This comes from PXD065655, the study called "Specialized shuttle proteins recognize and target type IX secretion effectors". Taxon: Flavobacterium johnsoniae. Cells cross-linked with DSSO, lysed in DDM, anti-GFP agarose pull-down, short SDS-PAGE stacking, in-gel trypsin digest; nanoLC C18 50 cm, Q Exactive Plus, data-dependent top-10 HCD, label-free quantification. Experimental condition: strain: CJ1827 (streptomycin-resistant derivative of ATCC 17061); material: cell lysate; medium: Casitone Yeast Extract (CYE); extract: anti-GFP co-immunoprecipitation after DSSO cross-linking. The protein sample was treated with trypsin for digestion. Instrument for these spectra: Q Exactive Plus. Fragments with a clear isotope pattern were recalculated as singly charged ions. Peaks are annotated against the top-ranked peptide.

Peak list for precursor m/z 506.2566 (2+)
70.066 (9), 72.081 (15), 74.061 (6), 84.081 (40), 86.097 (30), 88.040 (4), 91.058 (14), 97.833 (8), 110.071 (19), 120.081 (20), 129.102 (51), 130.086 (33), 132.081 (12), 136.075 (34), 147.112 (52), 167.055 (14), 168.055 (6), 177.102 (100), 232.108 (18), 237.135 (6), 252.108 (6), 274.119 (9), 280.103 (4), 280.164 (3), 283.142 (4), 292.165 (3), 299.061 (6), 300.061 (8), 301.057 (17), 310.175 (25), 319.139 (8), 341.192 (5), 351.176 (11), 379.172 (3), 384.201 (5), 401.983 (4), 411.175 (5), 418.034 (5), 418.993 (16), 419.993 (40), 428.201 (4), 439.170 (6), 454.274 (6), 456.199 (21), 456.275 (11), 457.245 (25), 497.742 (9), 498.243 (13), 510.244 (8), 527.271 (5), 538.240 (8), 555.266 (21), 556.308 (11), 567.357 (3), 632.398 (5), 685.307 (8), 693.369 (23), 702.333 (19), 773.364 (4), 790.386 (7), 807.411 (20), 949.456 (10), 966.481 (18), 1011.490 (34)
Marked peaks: 72.081 [immonium V] | 84.081 [immonium K-NH3] | 110.071 [immonium H] | 120.081 [immonium F] | 129.102 [y1-H2O] | 130.086 [y1-NH3] | 136.075 [immonium Y] | 147.112 [y1] | 177.102 [a1] | 237.135 [internal HV] | 252.108 [internal NH] | 292.165 [y2-H2O] | 310.175 [y2] | 319.139 [b2] | 351.176 [internal NHV] | 384.201 [internal HVF] | 428.201 [a3] | 439.170 [b3-NH3] | 456.199 [b3] | 457.245 [y3] | 497.742 [parent-NH3^2+] | 498.243 [internal NHVF] | 527.271 [a4] | 538.240 [b4-NH3] | 555.266 [b4] | 556.308 [y4] | 685.307 [b5-NH3] | 693.369 [y5] | 702.333 [b5] | 790.386 [y6-NH3] | 807.411 [y6]
Assignment: [Carbamidomethyl]-FNHVFYK
Match confidence: probable
Other candidates: none
Modifications: carbamidomethylation on the N-terminus
Chemical formula: C50H66N12O11
Calculated mass: 1010.4974 Da
Error: +1.2 ppm
Matched intensity: 64%
Bond coverage: 6 of 6
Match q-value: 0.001
Measured neutral mass: 1010.499 Da
Stretches of unproven order: none